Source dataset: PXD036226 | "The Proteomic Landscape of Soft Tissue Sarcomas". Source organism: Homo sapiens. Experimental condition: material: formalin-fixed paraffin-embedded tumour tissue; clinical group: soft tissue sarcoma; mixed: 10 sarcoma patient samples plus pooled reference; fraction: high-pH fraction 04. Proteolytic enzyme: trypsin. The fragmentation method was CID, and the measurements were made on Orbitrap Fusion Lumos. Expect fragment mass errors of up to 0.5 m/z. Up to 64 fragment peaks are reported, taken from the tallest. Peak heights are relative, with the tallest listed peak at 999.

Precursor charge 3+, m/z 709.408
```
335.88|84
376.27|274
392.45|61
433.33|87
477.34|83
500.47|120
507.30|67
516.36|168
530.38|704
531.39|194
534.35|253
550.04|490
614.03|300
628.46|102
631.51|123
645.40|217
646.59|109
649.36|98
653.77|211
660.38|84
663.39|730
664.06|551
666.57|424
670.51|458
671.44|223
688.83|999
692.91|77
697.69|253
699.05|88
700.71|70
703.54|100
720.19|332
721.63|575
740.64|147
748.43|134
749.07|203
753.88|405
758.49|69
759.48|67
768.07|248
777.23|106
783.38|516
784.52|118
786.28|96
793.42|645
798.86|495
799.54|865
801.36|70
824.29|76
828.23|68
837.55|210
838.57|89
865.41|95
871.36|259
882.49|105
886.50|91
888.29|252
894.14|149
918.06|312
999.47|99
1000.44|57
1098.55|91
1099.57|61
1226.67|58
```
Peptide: (+229.16)-YSSFGDLVQVLGTPGK(+229.16)
Conf.: 0.99
PTMs: a TMT 6/10/11-plex tag on the N-terminus and a TMT 6/10/11-plex tag on K16; Formula: C92[13C]8H158N20[15N]2O28; Monoisotopic mass: 2125.1825 Da; Source protein: NHL repeat-containing protein 3 (NHLRC3, Q5JS37); Organism: Homo sapiens; Neutral mass: 2125.202 Da; Order taken from the database: Y1-S2, S3-D6
Explained peaks:
```
335.88|84 unassigned
376.27|274 y1
392.45|61 unassigned
433.33|87 y2
477.34|83 unassigned
500.47|120 unassigned
507.30|67 unassigned
516.36|168 unassigned
530.38|704 y3
531.39|194 y3 M+1
534.35|253 unassigned
550.04|490 b8^2
614.03|300 b9^2
628.46|102 unassigned
631.51|123 y4
645.40|217 unassigned
646.59|109 unassigned
649.36|98 unassigned
653.77|211 unassigned
660.38|84 unassigned
663.39|730 b10^2
664.06|551 unassigned
666.57|424 unassigned
670.51|458 unassigned
671.44|223 unassigned
688.83|999 unassigned
692.91|77 unassigned
697.69|253 unassigned
699.05|88 unassigned
700.71|70 unassigned
703.54|100 precursor-18^3
720.19|332 b11^2
721.63|575 unassigned
740.64|147 unassigned
748.43|134 b12^2
749.07|203 unassigned
753.88|405 unassigned
758.49|69 unassigned
759.48|67 unassigned
768.07|248 unassigned
777.23|106 unassigned
783.38|516 unassigned
784.52|118 unassigned
786.28|96 unassigned
793.42|645 unassigned
798.86|495 b13^2
799.54|865 unassigned
801.36|70 y6
824.29|76 y14^2
828.23|68 unassigned
837.55|210 unassigned
838.57|89 unassigned
865.41|95 unassigned
871.36|259 unassigned
882.49|105 y7-18
886.50|91 b6
888.29|252 unassigned
894.14|149 unassigned
918.06|312 unassigned
999.47|99 b7
1000.44|57 b7 M+1
1098.55|91 b8
1099.57|61 b8 M+1
1226.67|58 b9
```